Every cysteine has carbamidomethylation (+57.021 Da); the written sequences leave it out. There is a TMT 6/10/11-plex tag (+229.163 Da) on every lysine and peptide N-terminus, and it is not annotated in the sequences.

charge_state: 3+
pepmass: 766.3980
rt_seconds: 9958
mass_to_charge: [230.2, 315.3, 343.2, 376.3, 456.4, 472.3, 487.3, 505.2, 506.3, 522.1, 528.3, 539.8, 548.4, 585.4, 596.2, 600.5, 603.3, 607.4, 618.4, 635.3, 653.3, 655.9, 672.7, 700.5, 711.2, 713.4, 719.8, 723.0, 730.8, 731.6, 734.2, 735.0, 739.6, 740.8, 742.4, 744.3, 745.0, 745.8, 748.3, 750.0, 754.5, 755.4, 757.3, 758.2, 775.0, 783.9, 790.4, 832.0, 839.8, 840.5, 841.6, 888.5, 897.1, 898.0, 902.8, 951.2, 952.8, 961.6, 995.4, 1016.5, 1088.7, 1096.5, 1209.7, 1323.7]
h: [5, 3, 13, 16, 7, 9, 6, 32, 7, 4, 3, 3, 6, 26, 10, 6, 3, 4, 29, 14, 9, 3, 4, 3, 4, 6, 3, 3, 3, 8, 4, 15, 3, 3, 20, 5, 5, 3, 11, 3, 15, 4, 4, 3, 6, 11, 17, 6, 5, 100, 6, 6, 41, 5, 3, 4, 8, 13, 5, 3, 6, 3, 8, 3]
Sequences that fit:
1) QFDCTNTLNDQLLEK (near certain)
Modified residues: only the fixed ones
Calculated monoisotopic mass: 2296.1775 Da
Precursor error: -2.3 ppm
Explained intensity: 50%
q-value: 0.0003
Cleavage: one end was not made by the enzyme
What each peak is:
- 376.3: y1
- 618.4: y3
- 731.6: y4
- 1088.7: y7
- 995.4: b6
- 1096.5: b7
- 1209.7: b8
- 1323.7: b9
- 719.8: b10^2
- 783.9: b11^2
- 840.5: b12^2
- 713.4: y4-H2O
- 603.3: b3-NH3
- 596.2: b8-H2O^2
- 653.3: b9-H2O^2
- 505.2: y2 or b2
- 897.1: y13^2 or b13^2
- 961.6: b14^2 or y14-H2O^2

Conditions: Organism(s): Rattus norvegicus. Proteolytic enzyme: trypsin. Instrument: Orbitrap Fusion Lumos (fragmentation by CID). Fragments were measured at unit resolution, so match them within 0.5 m/z.